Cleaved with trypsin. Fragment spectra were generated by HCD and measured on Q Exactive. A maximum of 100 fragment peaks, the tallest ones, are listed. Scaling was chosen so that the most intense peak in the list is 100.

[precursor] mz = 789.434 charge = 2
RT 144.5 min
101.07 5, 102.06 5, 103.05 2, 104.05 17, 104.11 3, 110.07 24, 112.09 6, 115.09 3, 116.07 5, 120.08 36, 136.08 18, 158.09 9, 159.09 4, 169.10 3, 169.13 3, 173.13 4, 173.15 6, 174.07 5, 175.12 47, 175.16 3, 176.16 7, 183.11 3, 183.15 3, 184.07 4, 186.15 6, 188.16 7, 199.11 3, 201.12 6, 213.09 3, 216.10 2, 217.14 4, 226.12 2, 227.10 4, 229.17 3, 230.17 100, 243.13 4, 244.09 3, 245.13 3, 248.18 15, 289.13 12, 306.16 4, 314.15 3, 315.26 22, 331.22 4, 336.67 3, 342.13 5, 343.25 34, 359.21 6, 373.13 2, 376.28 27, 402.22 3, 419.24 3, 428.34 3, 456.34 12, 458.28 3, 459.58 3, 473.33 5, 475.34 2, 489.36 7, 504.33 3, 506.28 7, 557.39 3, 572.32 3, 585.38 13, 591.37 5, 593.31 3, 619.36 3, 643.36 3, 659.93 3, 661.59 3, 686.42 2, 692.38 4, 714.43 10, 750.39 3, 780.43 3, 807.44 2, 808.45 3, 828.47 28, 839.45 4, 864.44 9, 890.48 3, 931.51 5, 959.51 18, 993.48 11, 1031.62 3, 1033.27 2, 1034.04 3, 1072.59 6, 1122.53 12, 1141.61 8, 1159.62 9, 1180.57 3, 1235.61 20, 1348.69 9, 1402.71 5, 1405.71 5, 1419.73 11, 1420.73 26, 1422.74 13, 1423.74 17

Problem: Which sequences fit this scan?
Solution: [+229.1629]-LLEENMLSLMR, probability 99%

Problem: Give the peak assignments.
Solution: y1 = 175.12; y2 = 306.16; y3 = 419.24; y4 = 506.28; y5 = 619.36; y6 = 750.39; y7 = 864.44; y8 = 993.48; y9 = 1122.53; y10 = 1235.61; b1 = 343.25; b2 = 456.34; b3 = 585.38; b4 = 714.43; b5 = 828.47; b6 = 959.51; b7 = 1072.59; b8 = 1159.62; y1-NH3 = 158.09; y2-NH3 = 289.13; y3-NH3 = 402.22; b8-H2O = 1141.61; a1 = 315.26; a2 = 428.34; a3 = 557.39; a4 = 686.42; a6 = 931.51; prec-H2O++ = 780.43; internal EEN = 373.13; imm(E) = 102.06; imm(M) = 104.05; imm(R-NH3) = 112.09; intact tag = 230.17

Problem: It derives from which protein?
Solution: Nesprin-3 (Syne3, Q4FZC9), residues 741 to 751.